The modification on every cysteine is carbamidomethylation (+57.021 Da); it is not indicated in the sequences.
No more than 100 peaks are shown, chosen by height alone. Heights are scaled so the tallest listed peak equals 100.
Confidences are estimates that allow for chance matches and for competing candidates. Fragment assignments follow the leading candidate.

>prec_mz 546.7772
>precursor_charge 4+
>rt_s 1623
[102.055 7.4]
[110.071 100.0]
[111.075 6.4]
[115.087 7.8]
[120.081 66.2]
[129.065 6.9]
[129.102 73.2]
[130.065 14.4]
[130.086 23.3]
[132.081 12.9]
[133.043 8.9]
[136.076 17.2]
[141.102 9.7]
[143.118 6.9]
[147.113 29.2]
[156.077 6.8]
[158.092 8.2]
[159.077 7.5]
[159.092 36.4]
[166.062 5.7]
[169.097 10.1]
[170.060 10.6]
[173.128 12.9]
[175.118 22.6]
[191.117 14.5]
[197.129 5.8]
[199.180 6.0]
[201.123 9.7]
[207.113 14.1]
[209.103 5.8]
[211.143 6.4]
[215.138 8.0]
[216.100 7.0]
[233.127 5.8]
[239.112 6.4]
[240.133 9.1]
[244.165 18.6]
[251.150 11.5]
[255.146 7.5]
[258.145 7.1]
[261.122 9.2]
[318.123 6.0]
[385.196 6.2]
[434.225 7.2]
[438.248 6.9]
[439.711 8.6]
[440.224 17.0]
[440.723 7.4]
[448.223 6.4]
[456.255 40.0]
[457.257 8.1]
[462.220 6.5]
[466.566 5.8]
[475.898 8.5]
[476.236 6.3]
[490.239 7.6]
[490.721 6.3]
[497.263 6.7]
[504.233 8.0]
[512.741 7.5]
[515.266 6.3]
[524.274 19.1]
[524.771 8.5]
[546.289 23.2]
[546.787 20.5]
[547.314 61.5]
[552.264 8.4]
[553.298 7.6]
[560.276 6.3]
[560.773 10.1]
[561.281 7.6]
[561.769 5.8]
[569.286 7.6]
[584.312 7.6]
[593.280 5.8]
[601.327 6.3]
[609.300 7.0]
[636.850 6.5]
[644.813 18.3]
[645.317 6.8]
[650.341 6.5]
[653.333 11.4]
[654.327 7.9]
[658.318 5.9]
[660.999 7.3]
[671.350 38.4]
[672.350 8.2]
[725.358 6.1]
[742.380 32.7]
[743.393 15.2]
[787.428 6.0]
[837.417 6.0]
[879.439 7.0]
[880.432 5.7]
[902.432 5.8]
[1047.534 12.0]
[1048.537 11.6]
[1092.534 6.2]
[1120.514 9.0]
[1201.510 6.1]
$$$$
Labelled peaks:
175.118	y1
456.255	y4
584.312	y5
671.350	y6
742.380	y7
879.439	y8
440.224	y8++
1047.534	y10
524.274	y10++
462.220	b7++
512.741	b8++
569.286	b9++
653.333	b11++
609.300	b16+++
158.092	y1-NH3
255.146	y2-NH3
438.248	y4-H2O
654.327	y6-NH3
725.358	y7-NH3
515.266	y10-H2O++
504.233	b8-NH3++
1120.514	b9-NH3
560.276	b9-H2O++
560.773	b9-NH3++
644.813	b11-NH3++
102.055	imm. E
110.071	imm. H
159.092	imm. W
111.075	imm. H isotope
440.723	y8++ isotope
457.257	y4 isotope
645.317	b11-NH3++ isotope
672.350	y6 isotope
1048.537	y10 isotope
Peptide: WEARHGWTLPAHASQPSPR (99%)
PTMs: none
Formula: C98H142N32O26
Monoisotopic mass: 2183.0773 Da
Explained intensity: 40%
Cleavages seen: 10 of 18
Neutral mass: 2183.080 Da
Residues the ladder does not order: W1-W7, P10-A11, S17-P18

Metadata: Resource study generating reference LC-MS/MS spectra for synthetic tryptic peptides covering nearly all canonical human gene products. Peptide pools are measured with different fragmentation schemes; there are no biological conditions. Sample details: run type: standard. Fragmented by HCD. Origin: chemical peptide synthesis.